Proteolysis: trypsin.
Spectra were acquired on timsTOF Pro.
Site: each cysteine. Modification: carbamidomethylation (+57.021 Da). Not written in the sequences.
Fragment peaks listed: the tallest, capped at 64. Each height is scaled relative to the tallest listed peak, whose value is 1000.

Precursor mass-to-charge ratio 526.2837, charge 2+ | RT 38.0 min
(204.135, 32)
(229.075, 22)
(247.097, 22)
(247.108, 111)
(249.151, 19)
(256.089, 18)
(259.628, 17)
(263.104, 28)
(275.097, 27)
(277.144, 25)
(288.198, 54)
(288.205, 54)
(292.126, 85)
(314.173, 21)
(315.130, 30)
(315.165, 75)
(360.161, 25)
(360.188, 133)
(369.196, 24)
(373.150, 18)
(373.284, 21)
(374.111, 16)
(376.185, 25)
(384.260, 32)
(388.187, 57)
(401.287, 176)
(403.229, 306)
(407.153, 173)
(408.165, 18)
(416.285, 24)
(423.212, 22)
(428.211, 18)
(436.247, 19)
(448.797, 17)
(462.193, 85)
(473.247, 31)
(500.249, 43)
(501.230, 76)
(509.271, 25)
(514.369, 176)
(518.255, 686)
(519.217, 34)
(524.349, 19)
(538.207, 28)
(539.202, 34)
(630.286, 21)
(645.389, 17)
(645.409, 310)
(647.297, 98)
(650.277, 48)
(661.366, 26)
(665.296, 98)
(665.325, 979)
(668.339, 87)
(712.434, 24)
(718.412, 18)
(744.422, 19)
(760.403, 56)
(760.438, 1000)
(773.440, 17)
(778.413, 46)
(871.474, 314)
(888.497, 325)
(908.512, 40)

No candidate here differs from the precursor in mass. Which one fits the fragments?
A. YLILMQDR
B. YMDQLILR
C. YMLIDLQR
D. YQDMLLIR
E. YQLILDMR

The answer is YQDMLLIR, option D.

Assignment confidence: confident
Explained peaks: 288.205 y2 | 401.287 y3 | 514.369 y4 | 645.409 y5 | 760.438 y6 | 888.497 y7 | 292.126 b2 | 407.153 b3 | 538.207 b4 | 384.260 y3-17 | 871.474 y7-17 | 436.247 y7-17^2 | 275.097 b2-17 | 360.161 int(DML)